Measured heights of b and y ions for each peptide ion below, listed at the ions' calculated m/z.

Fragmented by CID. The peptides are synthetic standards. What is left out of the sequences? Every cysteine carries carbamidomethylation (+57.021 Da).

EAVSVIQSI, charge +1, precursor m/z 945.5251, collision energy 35
  x=300.16 y=6 = b3
  x=347.19 y=11 = y3
  x=387.19 y=14 = b4
  x=460.28 y=35 = y4
  x=486.26 y=41 = b5
  x=559.34 y=15 = y5
  x=599.34 y=76 = b6
  x=646.38 y=34 = y6
  x=727.40 y=100 = b7
  x=745.45 y=25 = y7
  x=814.43 y=82 = b8
  x=816.48 y=6 = y8

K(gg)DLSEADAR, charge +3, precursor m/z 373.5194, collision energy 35
  x=175.12 y=7 = y1
  x=179.59 y=1 = b2^2
  x=181.10 y=1 = y3^2
  x=216.61 y=22 = y4^2
  x=236.13 y=1 = b3^2
  x=246.16 y=14 = y2
  x=279.65 y=10 = b4^2
  x=281.14 y=12 = y5^2
  x=324.65 y=19 = y6^2
  x=344.17 y=37 = b5^2
  x=358.17 y=12 = b2
  x=361.18 y=100 = y3
  x=379.69 y=4 = b6^2
  x=432.22 y=57 = y4
  x=437.20 y=9 = b7^2
  x=438.71 y=2 = y8^2
  x=471.26 y=24 = b3
  x=472.72 y=10 = b8^2
  x=558.29 y=14 = b4
  x=561.26 y=11 = y5
  x=648.29 y=2 = y6
  x=687.33 y=16 = b5

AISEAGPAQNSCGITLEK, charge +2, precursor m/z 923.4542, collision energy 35
  x=276.16 y=4 = y2
  x=389.24 y=9 = y3
  x=401.20 y=2 = b4
  x=472.24 y=9 = b5
  x=490.29 y=39 = y4
  x=511.25 y=7 = y9^2
  x=529.26 y=10 = b6
  x=575.28 y=6 = y10^2
  x=603.37 y=4 = y5
  x=626.31 y=2 = b7
  x=659.33 y=15 = y12^2
  x=660.39 y=18 = y6
  x=687.84 y=29 = y13^2
  x=697.35 y=5 = b8
  x=723.36 y=38 = y14^2
  x=787.88 y=15 = y15^2
  x=820.42 y=13 = y7
  x=825.41 y=24 = b9
  x=831.39 y=70 = y16^2
  x=887.94 y=7 = y17^2
  x=907.46 y=26 = y8
  x=939.45 y=7 = b10
  x=1021.50 y=58 = y9
  x=1026.49 y=8 = b11
  x=1149.56 y=29 = y10
  x=1186.52 y=8 = b12
  x=1220.59 y=6 = y11
  x=1243.54 y=1 = b13
  x=1317.65 y=100 = y12
  x=1356.62 y=38 = b14
  x=1374.67 y=100 = y13
  x=1445.71 y=26 = y14
  x=1457.67 y=15 = b15
  x=1570.75 y=19 = b16
  x=1661.78 y=2 = y16
  x=1699.80 y=15 = b17

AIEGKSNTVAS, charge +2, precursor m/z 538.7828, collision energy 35
  x=177.09 y=12 = y2
  x=185.13 y=11 = b2
  x=276.16 y=2 = y3
  x=314.17 y=5 = b3
  x=353.69 y=4 = y7^2
  x=371.19 y=3 = b4
  x=377.20 y=2 = y4
  x=401.21 y=3 = b8^2
  x=446.72 y=17 = y9^2
  x=450.74 y=28 = b9^2
  x=486.26 y=100 = b10^2
  x=491.25 y=3 = y5
  x=499.29 y=12 = b5
  x=503.26 y=6 = y10^2
  x=578.28 y=1 = y6
  x=586.32 y=4 = b6
  x=700.36 y=3 = b7
  x=706.37 y=11 = y7
  x=763.39 y=16 = y8
  x=801.41 y=11 = b8
  x=892.44 y=35 = y9
  x=900.48 y=59 = b9
  x=971.52 y=3 = b10

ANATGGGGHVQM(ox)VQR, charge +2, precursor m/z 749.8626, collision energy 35
  x=257.12 y=7 = b3
  x=303.18 y=24 = y2
  x=358.17 y=4 = b4
  x=362.16 y=3 = b9^2
  x=402.25 y=24 = y3
  x=457.24 y=7 = y7^2
  x=472.22 y=3 = b6
  x=475.73 y=7 = b11^2
  x=485.75 y=27 = y8^2
  x=514.26 y=3 = y9^2
  x=529.24 y=4 = b7
  x=542.77 y=7 = y10^2
  x=549.28 y=36 = y4
  x=571.28 y=49 = y11^2
  x=586.26 y=4 = b8
  x=621.80 y=81 = y12^2
  x=657.32 y=76 = y13^2
  x=662.81 y=4 = b14^2
  x=677.34 y=100 = y5
  x=714.34 y=34 = y14^2
  x=723.32 y=70 = b9
  x=776.41 y=57 = y6
  x=822.39 y=66 = b10
  x=913.47 y=48 = y7
  x=950.44 y=43 = b11
  x=970.49 y=27 = y8
  x=1027.51 y=31 = y9
  x=1084.53 y=27 = y10
  x=1097.48 y=18 = b12
  x=1141.55 y=57 = y11
  x=1196.55 y=25 = b13
  x=1242.60 y=9 = y12
  x=1313.64 y=3 = y13
  x=1324.61 y=30 = b14

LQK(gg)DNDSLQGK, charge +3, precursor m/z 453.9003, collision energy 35
  x=147.11 y=2 = y1
  x=204.13 y=12 = y2
  x=223.14 y=2 = y4^2
  x=242.15 y=26 = b2
  x=242.65 y=6 = b3^2
  x=266.66 y=3 = y5^2
  x=300.16 y=5 = b4^2
  x=324.17 y=3 = y6^2
  x=332.19 y=19 = y3
  x=357.18 y=10 = b5^2
  x=381.19 y=8 = y7^2
  x=414.70 y=58 = b6^2
  x=438.71 y=9 = y8^2
  x=445.28 y=56 = y4
  x=484.29 y=5 = b3
  x=514.75 y=9 = b8^2
  x=532.31 y=60 = y5
  x=559.78 y=100 = y9^2
  x=578.78 y=8 = b9^2
  x=599.31 y=11 = b4
  x=607.29 y=8 = b10^2
  x=623.80 y=37 = y10^2
  x=647.34 y=17 = y6
  x=713.36 y=4 = b5
  x=761.38 y=3 = y7
  x=828.38 y=2 = b6
  x=915.42 y=2 = b7

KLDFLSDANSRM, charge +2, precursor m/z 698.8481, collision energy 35
  x=242.19 y=5 = b2
  x=306.16 y=2 = y2
  x=357.21 y=20 = b3
  x=393.19 y=3 = y3
  x=447.21 y=3 = y8^2
  x=504.28 y=9 = b4
  x=507.23 y=11 = y4
  x=578.27 y=79 = y5
  x=617.37 y=31 = b5
  x=624.32 y=88 = b11^2
  x=634.80 y=4 = y11^2
  x=693.30 y=12 = y6
  x=780.33 y=100 = y7
  x=819.42 y=47 = b7
  x=890.46 y=4 = b8
  x=893.41 y=47 = y8
  x=1004.50 y=4 = b9
  x=1040.48 y=65 = y9
  x=1091.54 y=1 = b10
  x=1155.51 y=65 = y10
  x=1268.59 y=33 = y11

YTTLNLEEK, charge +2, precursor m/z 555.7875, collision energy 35
  x=259.64 y=1 = y4^2
  x=265.12 y=25 = b2
  x=276.16 y=5 = y2
  x=366.17 y=2 = b3
  x=405.20 y=7 = y3
  x=423.73 y=6 = y7^2
  x=474.26 y=2 = y8^2
  x=479.25 y=4 = b4
  x=518.28 y=6 = y4
  x=593.29 y=2 = b5
  x=632.33 y=25 = y5
  x=706.38 y=3 = b6
  x=745.41 y=16 = y6
  x=835.42 y=4 = b7
  x=846.46 y=100 = y7
  x=947.50 y=9 = y8
  x=964.46 y=3 = b8